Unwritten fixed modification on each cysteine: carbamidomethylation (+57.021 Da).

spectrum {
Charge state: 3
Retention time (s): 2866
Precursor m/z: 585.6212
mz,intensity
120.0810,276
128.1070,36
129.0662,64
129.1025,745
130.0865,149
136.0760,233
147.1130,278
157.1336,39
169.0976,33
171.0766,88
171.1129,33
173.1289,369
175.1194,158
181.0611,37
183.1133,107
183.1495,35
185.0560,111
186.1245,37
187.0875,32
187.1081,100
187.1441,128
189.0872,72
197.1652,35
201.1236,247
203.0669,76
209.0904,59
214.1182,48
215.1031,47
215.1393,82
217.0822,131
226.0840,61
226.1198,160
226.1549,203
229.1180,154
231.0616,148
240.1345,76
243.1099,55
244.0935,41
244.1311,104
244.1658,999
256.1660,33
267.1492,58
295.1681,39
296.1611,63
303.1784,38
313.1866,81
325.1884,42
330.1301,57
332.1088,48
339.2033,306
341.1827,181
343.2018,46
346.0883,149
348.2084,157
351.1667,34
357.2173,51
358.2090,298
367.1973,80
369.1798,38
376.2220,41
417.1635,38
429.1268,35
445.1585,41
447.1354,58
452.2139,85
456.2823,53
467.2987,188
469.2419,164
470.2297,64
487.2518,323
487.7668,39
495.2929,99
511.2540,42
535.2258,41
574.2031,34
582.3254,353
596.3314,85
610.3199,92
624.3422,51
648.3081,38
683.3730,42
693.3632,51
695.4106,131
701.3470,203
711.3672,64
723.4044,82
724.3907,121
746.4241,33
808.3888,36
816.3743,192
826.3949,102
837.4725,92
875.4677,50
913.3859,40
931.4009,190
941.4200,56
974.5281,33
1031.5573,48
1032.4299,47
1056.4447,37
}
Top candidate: unassigned
Neutral mass: 1753.842 Da

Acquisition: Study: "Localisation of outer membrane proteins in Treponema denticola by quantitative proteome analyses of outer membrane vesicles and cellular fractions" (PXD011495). Organism(s): Treponema denticola ATCC 35405. The sample: strain: ATCC 35405. Digestion protease: trypsin. Instrument: Q Exactive (fragmentation by HCD).